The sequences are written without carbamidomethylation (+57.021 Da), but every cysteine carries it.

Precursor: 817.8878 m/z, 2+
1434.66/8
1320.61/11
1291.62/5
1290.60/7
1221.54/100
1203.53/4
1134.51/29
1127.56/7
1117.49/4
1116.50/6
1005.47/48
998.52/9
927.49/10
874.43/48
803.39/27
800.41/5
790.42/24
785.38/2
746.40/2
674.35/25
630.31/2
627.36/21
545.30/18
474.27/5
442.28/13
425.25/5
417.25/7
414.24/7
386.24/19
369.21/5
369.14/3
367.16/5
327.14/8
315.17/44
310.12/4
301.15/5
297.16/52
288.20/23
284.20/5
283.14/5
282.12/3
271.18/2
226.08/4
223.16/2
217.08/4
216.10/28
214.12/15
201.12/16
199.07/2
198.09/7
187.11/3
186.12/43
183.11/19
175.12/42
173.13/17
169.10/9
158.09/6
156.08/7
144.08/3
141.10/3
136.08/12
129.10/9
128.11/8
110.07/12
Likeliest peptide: VTNVSEMAEEQELR [near certain, 99%]
Molecular formula: C66H111N19O27S
Monoisotopic mass: 1633.7618 Da
Precursor mass error: -0.4 ppm
Share of listed intensity explained: 77%
Backbone bonds with an ion: 12 of 13
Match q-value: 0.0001
Protein: Eukaryotic translation initiation factor 3 subunit G (eif3g, Q6MFP4)
Position in protein: 221-234
Taxon: Neurospora crassa
Assigned peaks: y1 at 175.12, y2 at 288.20, y3 at 417.25, y4 at 545.30, y5 at 674.35, y6 at 803.39, y7 at 874.43, y8 at 1005.47, y9 at 1134.51, y10 at 1221.54, y11 at 1320.61, y12 at 1434.66, b2 at 201.12, b3 at 315.17, b4 at 414.24, b6 at 630.31, y1-NH3 at 158.09, y2-NH3 at 271.18, y6-H2O at 785.38, y9-H2O at 1116.50, y9-NH3 at 1117.49, y10-H2O at 1203.53, b2-H2O at 183.11, b3-H2O at 297.16, a2 at 173.13, a4 at 386.24, internal VS-H2O at 169.10, internal NV-CO at 186.12, internal VS at 187.11, internal TN-H2O at 198.09, internal SE-H2O at 199.07, internal NV at 214.12, internal TN at 216.10, internal SE at 217.08, internal NVS-H2O at 283.14, internal NVS at 301.15

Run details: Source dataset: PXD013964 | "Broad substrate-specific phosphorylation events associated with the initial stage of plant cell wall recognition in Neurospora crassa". The sample was taken from Neurospora crassa. Sample conditions: strain: FGSC 2489; genotype: wild type; medium: Vogel's salts, pre-grown on 2% sucrose; treatment: glucomannodextrins; dose: 2 mM; time: 2 minute. The protease here was trypsin. MS/MS acquired on Q Exactive.